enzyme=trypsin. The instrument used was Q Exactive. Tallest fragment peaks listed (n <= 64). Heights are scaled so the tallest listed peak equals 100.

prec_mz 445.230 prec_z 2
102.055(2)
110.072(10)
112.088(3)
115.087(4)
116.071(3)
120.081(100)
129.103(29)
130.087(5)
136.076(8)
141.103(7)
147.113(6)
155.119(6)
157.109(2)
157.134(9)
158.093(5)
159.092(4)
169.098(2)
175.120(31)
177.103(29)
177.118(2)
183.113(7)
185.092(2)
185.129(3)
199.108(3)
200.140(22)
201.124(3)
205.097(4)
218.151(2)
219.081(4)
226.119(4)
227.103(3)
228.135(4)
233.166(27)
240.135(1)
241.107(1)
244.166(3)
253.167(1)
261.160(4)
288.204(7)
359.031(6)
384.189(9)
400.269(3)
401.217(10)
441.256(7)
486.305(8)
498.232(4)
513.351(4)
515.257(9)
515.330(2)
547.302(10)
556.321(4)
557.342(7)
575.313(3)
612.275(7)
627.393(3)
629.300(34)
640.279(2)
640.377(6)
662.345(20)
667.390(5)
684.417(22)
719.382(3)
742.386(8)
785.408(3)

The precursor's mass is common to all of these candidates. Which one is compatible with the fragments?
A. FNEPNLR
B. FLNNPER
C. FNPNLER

B, peptide FLNNPER.

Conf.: 0.99
Matched peaks: {"imm E": 102.055, "imm R-NH3": 112.088, "imm F": 120.081, "y1-H2O": 157.109, "y1-NH3": 158.093, "y1": 175.120, "internal-PE-CO": 199.108, "internal-LN-CO": 200.140, "internal-PE": 227.103, "internal-LN": 228.135, "a2": 233.166, "b2": 261.160, "y3-NH3": 384.189, "y3": 401.217, "y4-NH3": 498.232, "y4": 515.257, "y5-NH3": 612.275, "y5": 629.300, "y6": 742.386}